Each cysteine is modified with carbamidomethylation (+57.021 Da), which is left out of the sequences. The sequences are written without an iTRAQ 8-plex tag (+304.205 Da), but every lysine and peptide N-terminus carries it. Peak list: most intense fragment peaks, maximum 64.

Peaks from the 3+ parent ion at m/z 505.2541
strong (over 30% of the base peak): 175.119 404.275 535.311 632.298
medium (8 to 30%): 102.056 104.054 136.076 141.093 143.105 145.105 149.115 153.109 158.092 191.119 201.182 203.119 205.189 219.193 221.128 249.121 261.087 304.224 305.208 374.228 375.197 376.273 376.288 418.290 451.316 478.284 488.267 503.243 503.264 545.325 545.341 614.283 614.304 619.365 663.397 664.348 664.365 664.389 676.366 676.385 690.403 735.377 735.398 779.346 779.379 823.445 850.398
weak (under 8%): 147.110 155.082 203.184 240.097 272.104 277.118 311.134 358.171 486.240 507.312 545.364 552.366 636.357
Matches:
1. VMEAFEQAER (99%)
Molecular formula: C58[13C]7H104N17[15N]O21S; Precursor error: -9.5 ppm; Matched intensity: 39%; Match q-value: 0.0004; From protein: 2-oxoisovalerate dehydrogenase subunit alpha (TMEM91, A0ABI7XAC1); Precursor neutral mass: 1512.740 Da
Peak labels: y1 (175.12), y3 (375.20), y4 (503.26), y5 (632.30), y6 (779.38), y7 (850.40), b1 (404.28), b2 (535.31), b3 (664.37), b4 (735.40), y1-NH3 (158.09), y3-NH3 (358.17), y4-NH3 (486.24), y5-H2O (614.28), a1 (376.29), a3 (636.36), imm M (104.05)

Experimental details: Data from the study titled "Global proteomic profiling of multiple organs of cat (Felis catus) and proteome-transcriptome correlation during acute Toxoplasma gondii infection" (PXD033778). The material is from Felis catus. Experimental condition: time: 7 days post-infection. Proteolysis: trypsin. The instrument in this experiment was TripleTOF 5600.